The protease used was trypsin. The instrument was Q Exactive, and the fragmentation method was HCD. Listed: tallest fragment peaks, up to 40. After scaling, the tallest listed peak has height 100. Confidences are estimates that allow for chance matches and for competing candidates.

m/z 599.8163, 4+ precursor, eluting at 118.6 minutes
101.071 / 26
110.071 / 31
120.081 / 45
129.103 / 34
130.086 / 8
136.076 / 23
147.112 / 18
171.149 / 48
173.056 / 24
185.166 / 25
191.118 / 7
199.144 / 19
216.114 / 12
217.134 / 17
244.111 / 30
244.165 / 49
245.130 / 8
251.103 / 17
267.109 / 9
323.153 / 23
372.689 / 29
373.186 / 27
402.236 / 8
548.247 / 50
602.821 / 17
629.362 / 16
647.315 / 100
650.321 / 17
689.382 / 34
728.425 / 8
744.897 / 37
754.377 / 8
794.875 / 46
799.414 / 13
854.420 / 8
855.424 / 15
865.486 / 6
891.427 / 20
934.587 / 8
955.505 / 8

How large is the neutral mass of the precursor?
M = (m/z − 1.00728) × 4 = 2395.236 Da.

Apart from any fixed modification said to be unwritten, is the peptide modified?
Modifications to report: none.

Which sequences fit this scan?
FREDVPFQGVQDLHVQVSAPK
ID confidence: 99%
Other possibilities: nothing close

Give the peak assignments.
* 147.112 = y1
* 244.165 = y2
* 402.236 = y4
* 629.362 = y6
* 728.425 = y7
* 865.486 = y8
* 689.382 = y13++
* 548.247 = b4
* 647.315 = b5
* 372.689 = b6++
* 891.427 = b7
* 129.103 = y1-H2O
* 130.086 = y1-NH3
* 602.821 = y11-NH3++
* 744.897 = y14-NH3++
* 799.414 = p+++
* 217.134 = int. PF-CO
* 245.130 = int. PF
* 373.186 = int. PFQ
* 101.071 = immonium Q
* 110.071 = immonium H
* 120.081 = immonium F

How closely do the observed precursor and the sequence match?
The deviation from the calculated m/z of 599.8144 is +3.2 ppm.

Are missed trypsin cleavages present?
The count is 1, after R2.

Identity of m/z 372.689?
The peak at m/z 372.689 is b6++: the first 6 residues (FREDVP), charge 2+.